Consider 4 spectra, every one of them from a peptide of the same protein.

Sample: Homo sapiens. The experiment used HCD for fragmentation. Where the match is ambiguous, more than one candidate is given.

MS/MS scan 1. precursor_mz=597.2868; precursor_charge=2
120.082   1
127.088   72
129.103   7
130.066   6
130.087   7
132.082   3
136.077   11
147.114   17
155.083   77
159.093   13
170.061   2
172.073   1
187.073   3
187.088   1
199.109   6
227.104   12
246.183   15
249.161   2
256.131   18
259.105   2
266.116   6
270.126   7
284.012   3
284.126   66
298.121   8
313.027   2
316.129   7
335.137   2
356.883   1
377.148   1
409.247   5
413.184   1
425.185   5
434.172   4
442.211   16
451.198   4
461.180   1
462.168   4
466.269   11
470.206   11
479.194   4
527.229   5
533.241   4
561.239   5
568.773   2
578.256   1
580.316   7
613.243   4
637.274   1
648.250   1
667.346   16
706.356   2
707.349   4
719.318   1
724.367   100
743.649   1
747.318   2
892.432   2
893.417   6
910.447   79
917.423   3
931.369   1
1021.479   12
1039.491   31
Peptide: GPEWGSNGYVK
Reliability: 0.99
Fragment ions: 724.367 y7 | 910.447 y8 | 155.083 b2 | 127.088 a2 | 284.126 b3 | 1039.491 y9 | 256.131 a3 | 147.114 y1 | 667.346 y6 | 442.211 a4 | 246.183 y2 | 159.093 immonium W | 227.104 int PE | 1021.479 y9-H2O | 136.077 immonium Y | 466.269 y4 | 470.206 b4 | 298.121 int EW-H2O | 129.103 y1-H2O | 580.316 y5 | 130.087 y1-NH3 | 316.129 int EW | 199.109 int PE-CO | 266.116 b3-H2O | 893.417 y8-NH3 | 409.247 y3 | 527.229 b5 | 259.105 int GSN | 706.356 y7-H2O | 335.137 int NGY | 892.432 y8-H2O | 568.773 y10^2 | 172.073 int NG | 931.369 b9-NH3 | 413.184 int PEW

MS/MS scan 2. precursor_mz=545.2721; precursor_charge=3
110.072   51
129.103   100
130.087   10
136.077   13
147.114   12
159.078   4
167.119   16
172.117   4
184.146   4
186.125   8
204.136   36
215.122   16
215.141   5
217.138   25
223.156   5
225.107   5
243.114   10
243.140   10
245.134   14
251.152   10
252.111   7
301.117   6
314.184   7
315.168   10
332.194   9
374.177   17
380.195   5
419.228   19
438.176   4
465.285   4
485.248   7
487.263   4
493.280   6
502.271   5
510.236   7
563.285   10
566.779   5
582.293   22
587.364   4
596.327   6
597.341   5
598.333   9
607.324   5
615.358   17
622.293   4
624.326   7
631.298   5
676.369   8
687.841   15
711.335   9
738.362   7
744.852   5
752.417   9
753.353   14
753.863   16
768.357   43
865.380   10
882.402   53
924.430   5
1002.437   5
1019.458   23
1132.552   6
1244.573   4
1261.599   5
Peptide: KMIELHNGEYSQGK
Reliability: 0.99
Fragment ions: 129.103 y1-H2O | 882.402 y8 | 110.072 immonium H | 768.357 y7 | 204.136 y2 | 217.138 int MI-CO | 1019.458 y9 | 582.293 y5 | 419.228 y4 | 615.358 b5 | 374.177 int MIE | 687.841 y12^2 | 245.134 int MI | 136.077 immonium Y | 147.114 y1 | 865.380 y8-NH3 | 130.087 y1-NH3 | 251.152 int LH | 315.168 y3-NH3 | 332.194 y3 | 598.333 b5-NH3 | 752.417 b6 | 711.335 y6 | 186.125 y2-H2O | 252.111 int HN | 485.248 b4-NH3 | 510.236 y9^2 | 314.184 y3-H2O | 1132.552 y10 | 493.280 int IELH | 301.117 int NGE | 597.341 b5-H2O | 1261.599 y11 | 1002.437 y9-NH3 | 744.852 y13-NH3^2 | 502.271 b4 | 631.298 y11^2 | 223.156 int LH-CO | 380.195 int ELH | 566.779 y10^2 | 622.293 y11-H2O^2 | 587.364 a5 | 438.176 int HNGE | 487.263 int MIEL | 1244.573 y11-NH3

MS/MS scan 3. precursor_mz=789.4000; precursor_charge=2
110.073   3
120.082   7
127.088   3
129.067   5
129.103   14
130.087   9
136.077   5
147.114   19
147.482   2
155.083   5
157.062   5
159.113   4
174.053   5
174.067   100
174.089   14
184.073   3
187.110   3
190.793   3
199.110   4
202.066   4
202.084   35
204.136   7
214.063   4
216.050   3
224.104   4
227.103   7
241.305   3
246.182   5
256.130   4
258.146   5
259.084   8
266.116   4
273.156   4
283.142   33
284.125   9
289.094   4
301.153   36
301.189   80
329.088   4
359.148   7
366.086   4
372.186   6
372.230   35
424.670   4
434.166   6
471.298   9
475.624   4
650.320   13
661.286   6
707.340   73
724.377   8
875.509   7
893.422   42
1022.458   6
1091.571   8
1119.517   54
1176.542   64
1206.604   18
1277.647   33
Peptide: NSVAN(deam)DTGFTVVAPGK
Reliability: 0.90
Fragment ions: 301.189 y3 | 301.153 b3 | 202.084 b2 | 372.230 y4 | 1277.647 y13 | 283.142 b3-H2O | 147.114 y1 | 1206.604 y12 | 174.089 a2 | 129.103 y1-H2O | 284.125 b3-NH3 | 130.087 y1-NH3 | 471.298 y5 | 1091.571 y11 | 204.136 y2 | 875.509 y9 | 120.082 immonium F | 372.186 b4 | 258.146 int SVA | 155.083 int PG | 273.156 a3 | 184.073 b2-H2O | 187.110 y2-NH3 | 127.088 int PG-CO

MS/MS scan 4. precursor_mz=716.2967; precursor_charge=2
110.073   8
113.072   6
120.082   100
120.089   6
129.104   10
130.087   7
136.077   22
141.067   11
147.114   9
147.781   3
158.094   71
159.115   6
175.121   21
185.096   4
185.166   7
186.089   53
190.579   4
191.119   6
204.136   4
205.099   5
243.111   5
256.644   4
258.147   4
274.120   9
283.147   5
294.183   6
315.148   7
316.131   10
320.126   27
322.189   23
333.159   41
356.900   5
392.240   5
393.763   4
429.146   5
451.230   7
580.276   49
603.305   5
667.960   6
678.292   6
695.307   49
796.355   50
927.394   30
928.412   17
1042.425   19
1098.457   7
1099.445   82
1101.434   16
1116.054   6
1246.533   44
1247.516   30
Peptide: NAFGDMTN(deam)EEFR
Reliability: 0.99
Fragment ions: 120.082 immonium F | 1099.445 y9 | 158.094 a2 | 186.089 b2 | 796.355 y6 | 580.276 y4 | 695.307 y5 | 333.159 b3 | 927.394 y7 | 320.126 int FGD | 322.189 y2 | 175.121 y1 | 1042.425 y8 | 316.131 b3-NH3 | 451.230 y3 | 315.148 b3-H2O | 205.099 int FG

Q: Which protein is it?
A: Cathepsin L2 (CTSV, O60911).

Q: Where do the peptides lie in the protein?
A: KMIELHNGEYSQGK (57-70), NAFGDMTNEEFR (78-89), NSVANDTGFTVVAPGK (217-232), GPEWGSNGYVK (304-314).

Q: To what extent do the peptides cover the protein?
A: The peptides cover 53 of the 334 residues, i.e. 16%.